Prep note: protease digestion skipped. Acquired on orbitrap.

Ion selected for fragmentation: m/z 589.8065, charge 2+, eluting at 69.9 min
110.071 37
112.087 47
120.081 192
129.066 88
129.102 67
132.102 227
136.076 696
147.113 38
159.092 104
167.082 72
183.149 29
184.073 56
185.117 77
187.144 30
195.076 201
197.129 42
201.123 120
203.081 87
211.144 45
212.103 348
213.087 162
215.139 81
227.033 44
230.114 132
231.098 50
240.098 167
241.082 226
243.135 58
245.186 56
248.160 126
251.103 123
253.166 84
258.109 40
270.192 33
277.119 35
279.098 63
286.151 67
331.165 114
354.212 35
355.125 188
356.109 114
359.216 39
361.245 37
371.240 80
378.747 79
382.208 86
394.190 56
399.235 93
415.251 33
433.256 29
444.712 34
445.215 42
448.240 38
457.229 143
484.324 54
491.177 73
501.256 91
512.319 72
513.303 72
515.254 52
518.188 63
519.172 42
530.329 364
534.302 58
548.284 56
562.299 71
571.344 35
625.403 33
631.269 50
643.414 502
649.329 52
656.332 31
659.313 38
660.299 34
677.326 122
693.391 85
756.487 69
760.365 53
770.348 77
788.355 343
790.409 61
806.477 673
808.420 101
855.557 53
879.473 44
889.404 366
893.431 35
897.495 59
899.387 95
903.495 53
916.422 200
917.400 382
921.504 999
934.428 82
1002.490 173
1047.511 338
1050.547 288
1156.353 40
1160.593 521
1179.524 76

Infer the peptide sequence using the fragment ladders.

For the precursor at m/z 589.8065 in charge state 2+, the neutral mass is 1177.598 Da.

The y ladder begins at 19.018 (water plus a proton) and is read from the C-terminus:
y1 132.102: +113.084 = L/I
y2 245.186: +113.084 = L/I
y4 530.329: +285.143 = a mass that would fit E + R, or V + W
y5 643.414: +113.085 = L/I
y6 806.477: +163.063 = Y
y7 921.504: +115.027 = D
y8 1050.547: +129.043 = E
Delta mass, final y ion to intact peptide (MH+): 128.06 = Q

b ladder from the N-terminus, baseline proton = 1.007:
b2 258.109: +257.102 = a mass that would fit A + W, or E + Q
b? 934.428: +676.319 = a gap, left open
b? 1047.511: +113.083 = L/I
Delta mass, final b ion to full peptide (MH+ minus water): 113.08 = L/I

These singly charged ions give only part of the sequence: QEDYL<285.143>LL. L = Leu or Ile.

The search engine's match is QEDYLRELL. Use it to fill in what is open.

Gap 285.143 -> RE (285.144)
Whole peptide: calculated 1177.598 Da, measured 1177.598.

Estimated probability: 99%
Interpreted peaks:
y7	921.504
immonium Y	136.076
y6	806.477
y5	643.414
b7-NH3	917.400
y4	530.329
b6-NH3	788.355
b8	1047.511
y8	1050.547
y1	132.102
b2-NH3	241.082
b7-H2O	916.422
b3-H2O	355.125
b2-H2O	240.098
a2	230.114
internal-DY-CO	251.103
b3-NH3	356.109
internal-LRE	399.235
b7	934.428
internal-EL-CO	215.139
y4-H2O	512.319
y4-NH3	513.303
internal-YLRE	562.299
internal-RE	286.151
internal-DY	279.098
b4-H2O	518.188
internal-EL	243.135
y2	245.186
internal-DYLR	548.284
b6-H2O++	394.190
y7-H2O	903.495
b8-H2O++	515.254
b5-H2O	631.269
immonium R-NH3	112.087
b4-NH3	519.172
b2	258.109
internal-LR	270.192
y5-H2O	625.403
internal-YLR	433.256